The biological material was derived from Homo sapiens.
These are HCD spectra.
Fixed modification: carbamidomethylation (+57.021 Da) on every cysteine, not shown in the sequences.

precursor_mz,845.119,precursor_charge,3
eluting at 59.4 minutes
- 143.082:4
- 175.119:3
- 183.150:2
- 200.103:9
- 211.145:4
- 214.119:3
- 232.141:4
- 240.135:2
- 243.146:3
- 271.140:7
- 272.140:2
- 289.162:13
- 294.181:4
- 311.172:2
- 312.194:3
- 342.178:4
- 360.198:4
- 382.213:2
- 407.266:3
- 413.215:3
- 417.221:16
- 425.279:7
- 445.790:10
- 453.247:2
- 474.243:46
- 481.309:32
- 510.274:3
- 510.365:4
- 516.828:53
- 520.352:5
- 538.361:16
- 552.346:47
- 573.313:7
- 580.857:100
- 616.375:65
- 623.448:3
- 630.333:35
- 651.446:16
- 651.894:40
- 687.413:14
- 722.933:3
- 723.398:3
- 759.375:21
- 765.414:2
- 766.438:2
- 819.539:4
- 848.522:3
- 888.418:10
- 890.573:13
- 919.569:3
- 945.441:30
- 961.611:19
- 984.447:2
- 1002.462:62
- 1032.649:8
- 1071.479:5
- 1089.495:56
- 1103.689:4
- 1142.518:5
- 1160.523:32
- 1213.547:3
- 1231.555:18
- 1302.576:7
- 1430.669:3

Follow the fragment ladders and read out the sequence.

Neutral mass 2532.335 Da (precursor m/z 845.119, 3+).

y fragments, read from the C-terminus, starting with one water and one proton (19.018):
y1 175.119: +156.101 = R
y2 232.141: +57.022 = G
y3 289.162: +57.021 = G
y4 360.198: +71.036 = A
y5 417.221: +57.023 = G
y6 474.243: +57.022 = G
y7 573.313: +99.070 = V
y8 630.333: +57.020 = G
y9 759.375: +129.042 = E
y10 888.418: +129.043 = E
y11 945.441: +57.023 = G
y12 1002.462: +57.021 = G
y13 1089.495: +87.033 = S
y14 1160.523: +71.028 = A
y(n) 1430.669: +270.146 = possibly N + R (order not shown)
Beyond the last y ion, up to the whole peptide (MH+): 1102.67 = a gap of unknown composition

Stepping through the b ions from the N-terminus, beginning from a proton (1.007):
b2 211.145: +210.138 = possibly L/I + P (order not shown)
b4 425.279: +214.134 = possibly L/I + T (order not shown)
b5 538.361: +113.082 = L/I
b6 651.446: +113.085 = L/I
b8 819.539: +168.093 = possibly A + P (order not shown)
b9 890.573: +71.034 = A
b10 961.611: +71.038 = A
b11 1032.649: +71.038 = A
b12 1103.689: +71.040 = A

Result: <210.138><214.134>LL<168.093>AAAA<270.146>ASGGEEGVGGAGGR, incomplete where a mass is shown. I and L are not distinguished.

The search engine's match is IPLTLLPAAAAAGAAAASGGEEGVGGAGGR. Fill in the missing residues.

210.138: IP, 210.137 by calculation
214.134: LT, 214.132 by calculation
168.093: PA, 168.090 by calculation
270.146: GAAA, 270.133 by calculation
Whole peptide: calculated 2532.330 Da, measured 2532.335.

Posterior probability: 98%
Peak assignments: 143.082 is int(AA) | 175.119 is y1 | 183.150 is a2 | 200.103 is int(AAG) | 211.145 is b2 | 214.119 is int(AAA) | 232.141 is y2 | 240.135 is int(PAA) | 271.140 is int(AAAG) | 289.162 is y3 | 294.181 is int(PLT-H2O) | 311.172 is int(PAAA) | 312.194 is int(PLT) | 360.198 is y4 | 407.266 is b4-H2O | 417.221 is y5 | 425.279 is b4 | 453.247 is int(PAAAAA) | 474.243 is y6 | 510.365 is a5 | 520.352 is b5-H2O | 538.361 is b5 | 573.313 is y7 | 623.448 is a6 | 630.333 is y8 | 651.446 is b6 | 759.375 is y9 | 819.539 is b8 | 888.418 is y10 | 890.573 is b9 | 945.441 is y11 | 961.611 is b10 | 984.447 is y12-H2O | 1002.462 is y12 | 1032.649 is b11 | 1071.479 is y13-H2O | 1089.495 is y13 | 1103.689 is b12 | 1142.518 is y14-H2O | 1160.523 is y14 | 1430.669 is y18